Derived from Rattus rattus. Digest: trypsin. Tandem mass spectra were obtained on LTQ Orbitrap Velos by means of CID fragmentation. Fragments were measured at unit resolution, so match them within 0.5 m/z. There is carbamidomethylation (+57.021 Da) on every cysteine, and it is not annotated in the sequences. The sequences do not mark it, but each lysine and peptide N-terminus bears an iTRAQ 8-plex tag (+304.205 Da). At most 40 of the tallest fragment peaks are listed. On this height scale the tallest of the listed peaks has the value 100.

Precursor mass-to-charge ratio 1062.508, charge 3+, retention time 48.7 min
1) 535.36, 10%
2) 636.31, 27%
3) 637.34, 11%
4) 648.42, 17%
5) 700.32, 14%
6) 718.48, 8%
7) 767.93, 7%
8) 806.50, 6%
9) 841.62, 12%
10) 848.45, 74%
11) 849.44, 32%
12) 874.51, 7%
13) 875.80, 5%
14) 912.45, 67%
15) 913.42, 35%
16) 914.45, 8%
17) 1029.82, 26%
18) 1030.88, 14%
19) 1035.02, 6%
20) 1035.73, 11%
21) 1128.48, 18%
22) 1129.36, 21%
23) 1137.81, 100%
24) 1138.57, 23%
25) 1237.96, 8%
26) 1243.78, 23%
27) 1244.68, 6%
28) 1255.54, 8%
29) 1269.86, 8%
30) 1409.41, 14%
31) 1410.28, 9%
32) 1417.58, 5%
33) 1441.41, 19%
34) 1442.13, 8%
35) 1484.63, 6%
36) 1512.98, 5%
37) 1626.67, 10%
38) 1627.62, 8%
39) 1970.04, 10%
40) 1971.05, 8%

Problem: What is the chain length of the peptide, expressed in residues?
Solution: 22 residues.

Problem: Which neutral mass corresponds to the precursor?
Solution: M = (m/z − 1.00728) × 3 = 3184.502 Da.

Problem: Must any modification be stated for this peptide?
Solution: Yes. Present: oxidation on M18.

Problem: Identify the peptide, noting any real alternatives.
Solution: TELPEKEVFSSSDTDPDM(ox)AFCR
Confidence in the match: 99%

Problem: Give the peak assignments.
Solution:
1137.81: b15(2+)
912.45: y7
913.42: y7 isotope
1029.82: b13(2+)
1243.78: b17(2+)
1128.48: y9
648.42: b3
700.32: y5
841.62: b9(2+)
535.36: b2
718.48: b7(2+)
1269.86: y19(2+)
874.51: b5
767.93: b8(2+)
875.80: y15(2+)
1417.58: y12

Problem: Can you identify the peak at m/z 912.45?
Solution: m/z 912.45 is assigned as y7, that is, the last 7 residues (PDMAFCR), charge 1+.

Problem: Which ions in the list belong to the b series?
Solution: b2, b3, b5, b7, b8, b9, b13, b15 and b17.

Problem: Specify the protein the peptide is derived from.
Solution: Multifunctional procollagen lysine hydroxylase and glycosyltransferase LH3 (Plod3, Q5U367, Rattus norvegicus), residues 477 to 498.